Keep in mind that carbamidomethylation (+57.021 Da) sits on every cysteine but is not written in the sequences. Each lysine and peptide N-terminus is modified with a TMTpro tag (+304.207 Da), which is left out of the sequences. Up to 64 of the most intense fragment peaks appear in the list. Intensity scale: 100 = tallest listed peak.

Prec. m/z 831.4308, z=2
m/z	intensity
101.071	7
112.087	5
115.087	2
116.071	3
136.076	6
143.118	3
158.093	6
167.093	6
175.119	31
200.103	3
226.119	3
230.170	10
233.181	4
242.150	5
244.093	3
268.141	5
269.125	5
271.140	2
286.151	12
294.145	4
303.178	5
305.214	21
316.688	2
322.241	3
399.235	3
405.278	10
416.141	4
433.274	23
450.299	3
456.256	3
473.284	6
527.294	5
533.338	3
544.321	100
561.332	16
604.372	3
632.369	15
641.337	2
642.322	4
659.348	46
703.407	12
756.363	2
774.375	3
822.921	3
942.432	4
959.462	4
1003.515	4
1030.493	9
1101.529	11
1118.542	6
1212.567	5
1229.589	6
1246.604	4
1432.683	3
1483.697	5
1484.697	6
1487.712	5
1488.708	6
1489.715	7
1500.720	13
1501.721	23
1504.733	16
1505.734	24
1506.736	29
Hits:
1) QQAAQGDDAGLQR | 0.99
Modifications: only the fixed ones | Chemical formula: C61[13C]7H113N21[15N]2O25 | Calculated mass: 1660.8454 Da | Precursor mass error: +1.0 ppm | Backbone bonds with an ion: 11 of 12 | Protein: Utrophin (UTRN, P46939) | Location: 1042-1054 | Observed mass: 1660.847 Da | Order taken from the database: Q5-G6
Peaks accounted for: 175.119 y1 | 303.178 y2 | 473.284 y4 | 544.321 y5 | 659.348 y6 | 774.375 y7 | 959.462 y9 | 1030.493 y10 | 1101.529 y11 | 1229.589 y12 | 433.274 b1 | 561.332 b2 | 632.369 b3 | 703.407 b4 | 1003.515 b7 | 1118.542 b8 | 1246.604 b10 | 158.093 y1-NH3 | 286.151 y2-NH3 | 399.235 y3-NH3 | 456.256 y4-NH3 | 527.294 y5-NH3 | 641.337 y6-H2O | 642.322 y6-NH3 | 756.363 y7-H2O | 942.432 y9-NH3 | 1212.567 y12-NH3 | 405.278 a1 | 533.338 a2 | 604.372 a3 | 822.921 precursor-NH3++ | 200.103 internal QA | 242.150 internal LQ | 244.093 internal DAG | 271.140 internal QAA | 416.141 internal QGDD | 101.071 Imm-Q | 112.087 Imm-R-NH3 | 305.214 cleaved tag

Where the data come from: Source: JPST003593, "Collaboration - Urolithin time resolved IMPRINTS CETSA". Sample source (organism): Homo sapiens. Experimental condition: strain: HEK293; material: cells; fraction: 18. The sample was digested using trypsin. The instrument in this experiment was Q Exactive; ions were fragmented by HCD.